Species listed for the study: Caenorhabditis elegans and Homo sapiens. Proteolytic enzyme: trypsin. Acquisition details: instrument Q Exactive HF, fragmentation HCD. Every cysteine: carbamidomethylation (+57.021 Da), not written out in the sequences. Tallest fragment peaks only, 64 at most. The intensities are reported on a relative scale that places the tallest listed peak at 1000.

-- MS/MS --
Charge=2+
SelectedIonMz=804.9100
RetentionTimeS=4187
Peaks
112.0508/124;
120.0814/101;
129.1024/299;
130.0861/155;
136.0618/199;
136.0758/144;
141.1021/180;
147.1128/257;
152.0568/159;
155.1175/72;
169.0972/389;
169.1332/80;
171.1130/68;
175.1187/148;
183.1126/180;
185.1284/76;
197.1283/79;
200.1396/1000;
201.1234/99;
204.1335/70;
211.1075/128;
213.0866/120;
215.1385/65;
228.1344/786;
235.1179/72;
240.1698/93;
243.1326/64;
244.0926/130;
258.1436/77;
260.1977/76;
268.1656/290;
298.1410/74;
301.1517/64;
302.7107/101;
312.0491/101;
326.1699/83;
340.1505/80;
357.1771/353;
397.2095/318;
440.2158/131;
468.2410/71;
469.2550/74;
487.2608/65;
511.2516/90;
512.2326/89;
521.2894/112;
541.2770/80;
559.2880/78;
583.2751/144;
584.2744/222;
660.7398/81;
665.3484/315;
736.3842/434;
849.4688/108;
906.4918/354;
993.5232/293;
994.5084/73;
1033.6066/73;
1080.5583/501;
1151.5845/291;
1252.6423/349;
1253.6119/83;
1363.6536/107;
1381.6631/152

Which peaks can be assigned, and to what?
147.11 y1 +K, 260.20 y2 +I, 521.29 y5 +SSS, 665.35 y7 +GS, 736.38 y8 +A, 849.47 y9 +I, 906.49 y10 +G, 993.52 y11 +S, 1080.56 y12 +S, 1151.58 y13 +A, 1252.64 y14 +T, 228.13 b2 +NL, 357.18 b3 +E, 129.10 y1-H2O, 130.09 y1-NH3, 211.11 b2-NH3, 340.15 b3-NH3, 440.22 b4-H2O, 511.25 b5-H2O, 512.23 b5-NH3, 200.14 a2, 171.11 internal GI, 183.11 internal SI-H2O, 185.13 internal IA, 201.12 internal SI, 215.14 internal LE-CO, 243.13 internal LE, 258.14 internal SGI

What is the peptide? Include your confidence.
NLETASSGIAGSSSSIK
Reliability: high, 99%

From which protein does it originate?
Domain of unknown function WSN domain-containing protein (CELE_M70.1, U4PFG4, Caenorhabditis elegans), residues 547 to 563.

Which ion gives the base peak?
mz=200.1396; ion=a2; description=the first 2 residues (NL), charge 1+, minus CO

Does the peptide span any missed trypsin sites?
Missed sites: 0.

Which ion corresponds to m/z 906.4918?
The ion y10 gives the peak at m/z 906.4918; it corresponds to the last 10 residues (GIAGSSSSIK), charge 1+.